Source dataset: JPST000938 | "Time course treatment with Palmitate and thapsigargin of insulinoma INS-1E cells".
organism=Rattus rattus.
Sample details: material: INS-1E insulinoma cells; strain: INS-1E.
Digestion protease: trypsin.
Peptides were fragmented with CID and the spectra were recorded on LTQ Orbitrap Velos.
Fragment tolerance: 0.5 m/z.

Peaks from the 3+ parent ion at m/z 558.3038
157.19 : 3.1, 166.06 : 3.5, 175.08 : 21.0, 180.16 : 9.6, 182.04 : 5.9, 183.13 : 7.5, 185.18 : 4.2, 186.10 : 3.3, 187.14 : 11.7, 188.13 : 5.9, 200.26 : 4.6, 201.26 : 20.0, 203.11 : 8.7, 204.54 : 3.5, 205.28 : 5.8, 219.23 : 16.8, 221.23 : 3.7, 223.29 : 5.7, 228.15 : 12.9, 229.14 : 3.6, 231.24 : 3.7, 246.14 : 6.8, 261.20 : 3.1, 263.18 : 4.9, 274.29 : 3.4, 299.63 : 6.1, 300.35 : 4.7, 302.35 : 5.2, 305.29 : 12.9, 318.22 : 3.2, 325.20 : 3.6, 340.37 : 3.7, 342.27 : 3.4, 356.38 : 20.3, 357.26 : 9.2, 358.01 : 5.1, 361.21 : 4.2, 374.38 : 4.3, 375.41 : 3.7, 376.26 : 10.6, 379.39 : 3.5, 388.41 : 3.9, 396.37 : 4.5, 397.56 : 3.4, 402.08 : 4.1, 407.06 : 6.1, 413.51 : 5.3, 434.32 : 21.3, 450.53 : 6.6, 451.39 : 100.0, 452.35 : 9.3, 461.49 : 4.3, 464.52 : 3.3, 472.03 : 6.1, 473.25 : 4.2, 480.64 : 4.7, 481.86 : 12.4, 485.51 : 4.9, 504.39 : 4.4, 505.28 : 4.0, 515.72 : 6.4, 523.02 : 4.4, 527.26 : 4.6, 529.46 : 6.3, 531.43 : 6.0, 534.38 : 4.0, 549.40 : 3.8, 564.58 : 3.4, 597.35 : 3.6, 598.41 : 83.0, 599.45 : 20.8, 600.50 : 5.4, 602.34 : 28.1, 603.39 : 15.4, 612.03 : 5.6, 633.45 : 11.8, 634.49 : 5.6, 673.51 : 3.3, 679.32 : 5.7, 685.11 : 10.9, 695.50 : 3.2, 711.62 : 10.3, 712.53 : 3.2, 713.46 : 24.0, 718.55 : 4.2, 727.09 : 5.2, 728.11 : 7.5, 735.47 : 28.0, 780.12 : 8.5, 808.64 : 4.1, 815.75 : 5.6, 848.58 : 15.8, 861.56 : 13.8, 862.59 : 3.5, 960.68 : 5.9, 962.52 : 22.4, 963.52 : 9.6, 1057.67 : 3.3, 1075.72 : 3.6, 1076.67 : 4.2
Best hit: (itraq8)-EDGELNLM(ox)K(itraq8)
How sure: 99%
Mods: an iTRAQ 8-plex tag on the N-terminus, oxidation on M8 and an iTRAQ 8-plex tag on K9 | Calculated mass: 1671.8963 Da | Error: -4.0 ppm | Explained intensity: 39% | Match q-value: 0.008
Fragment assignments:
451.39	y1
598.41	y2
711.62	y3
356.38	y3^2
534.38	y6^2
434.32	b1
549.40	b2
735.47	b4
848.58	b5
962.52	b6
481.86	b6^2
452.35	y1 13C
599.45	y2 13C
712.53	y3 13C
963.52	b6 13C